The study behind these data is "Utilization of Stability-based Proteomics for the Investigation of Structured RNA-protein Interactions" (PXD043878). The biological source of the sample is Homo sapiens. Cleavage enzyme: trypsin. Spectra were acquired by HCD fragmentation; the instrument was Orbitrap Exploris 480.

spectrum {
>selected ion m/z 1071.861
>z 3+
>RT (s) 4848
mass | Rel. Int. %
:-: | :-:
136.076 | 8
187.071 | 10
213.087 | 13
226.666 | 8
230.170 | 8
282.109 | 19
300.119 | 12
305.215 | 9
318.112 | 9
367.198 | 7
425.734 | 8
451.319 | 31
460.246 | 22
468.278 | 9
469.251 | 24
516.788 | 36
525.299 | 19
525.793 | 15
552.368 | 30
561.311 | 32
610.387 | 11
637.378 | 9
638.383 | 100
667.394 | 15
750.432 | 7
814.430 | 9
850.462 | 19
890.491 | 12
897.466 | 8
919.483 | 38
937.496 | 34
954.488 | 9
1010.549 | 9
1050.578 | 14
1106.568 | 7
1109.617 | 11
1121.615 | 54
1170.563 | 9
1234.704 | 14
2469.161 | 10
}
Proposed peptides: {"[+304.2071]-YGLPDSLAILSEM[+15.9949]GEVTDGMM[+15.9949]DTK[+304.2071]": "tentative, 50%", "[+304.2071]-YGLPDSLAILSEMGEVTDGM[+15.9949]M[+15.9949]DTK[+304.2071]": "tentative, 45%"}
Taxon: Homo sapiens
Marked peaks for the first candidate: immonium Y = 136.076; internal-GE = 187.071; internal-PD = 213.087; internal-PDS-H2O = 282.109; internal-PDS = 300.119; cleaved tag = 305.215; y1 = 451.319; b1 = 468.278; b2 = 525.299; y2 = 552.368; a3 = 610.387; b3 = 638.383; y3 = 667.394; y4-CH4SO = 750.432; y4 = 814.430; b5 = 850.462; b6-H2O = 919.483; b6 = 937.496; b7 = 1050.578; b8 = 1121.615; b9 = 1234.704